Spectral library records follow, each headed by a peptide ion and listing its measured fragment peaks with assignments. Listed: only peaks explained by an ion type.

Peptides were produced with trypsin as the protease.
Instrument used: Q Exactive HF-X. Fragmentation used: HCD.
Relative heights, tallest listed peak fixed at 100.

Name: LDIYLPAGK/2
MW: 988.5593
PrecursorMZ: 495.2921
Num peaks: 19
129.104 16 y1-H2O
130.088 5 y1-NH3
136.077 20 immonium Y
147.115 12 y1
201.126 31 a2
204.137 11 y2
229.121 32 b2
249.163 17 int IY-CO
275.174 5 y3
277.160 13 int IY
342.206 9 b3
354.218 7 y4-H2O
372.229 100 y4
392.184 7 int DIY
485.315 29 y5
505.270 4 b4
648.380 36 y6
761.467 23 y7
876.495 18 y8
Conf.: very high